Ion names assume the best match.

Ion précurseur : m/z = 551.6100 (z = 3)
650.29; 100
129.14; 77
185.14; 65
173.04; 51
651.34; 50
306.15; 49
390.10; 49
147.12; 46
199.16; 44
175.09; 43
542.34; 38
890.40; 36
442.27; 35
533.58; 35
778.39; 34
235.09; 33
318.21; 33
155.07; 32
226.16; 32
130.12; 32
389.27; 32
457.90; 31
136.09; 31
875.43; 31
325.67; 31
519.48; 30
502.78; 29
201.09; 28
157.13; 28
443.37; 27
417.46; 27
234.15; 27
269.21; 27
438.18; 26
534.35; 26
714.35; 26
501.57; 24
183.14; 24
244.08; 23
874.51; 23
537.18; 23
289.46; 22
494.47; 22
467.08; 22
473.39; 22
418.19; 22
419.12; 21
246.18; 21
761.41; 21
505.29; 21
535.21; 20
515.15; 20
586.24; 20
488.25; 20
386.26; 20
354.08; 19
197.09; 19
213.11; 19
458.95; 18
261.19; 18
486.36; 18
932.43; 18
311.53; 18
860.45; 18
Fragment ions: 650.29 (y6 or b5); 129.14 (y1-18); 147.12 (y1); 778.39 (y7 or b7); 136.09 (immonium Y); 875.43 (y8 or b8); 325.67 (b5^2 or y6^2); 234.15 (y2); 269.21 (b4^2); 438.18 (y8^2 or b8^2); 537.18 (b4); 467.08 (y9^2); 932.43 (y9)
Best hit: KM[Oxidation]NM[Oxidation]LAGPQPYGVSK
Conf.: near certain
Modified residues: oxidation on M2 and oxidation on M4
Bond coverage: 4 of 14
Order taken from the database: K1-M4, L5-A6, G7-V13

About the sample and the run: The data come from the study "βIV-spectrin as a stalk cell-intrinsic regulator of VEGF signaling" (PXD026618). This one is from Mus musculus. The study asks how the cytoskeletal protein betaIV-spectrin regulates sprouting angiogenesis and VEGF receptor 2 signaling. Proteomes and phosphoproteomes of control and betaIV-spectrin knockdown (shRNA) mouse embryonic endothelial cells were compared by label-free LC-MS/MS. Sample conditions: material: endothelial cells. For these measurements the instrument was Orbitrap Fusion Lumos. Low-resolution MS/MS; allow 0.5 m/z on fragment masses.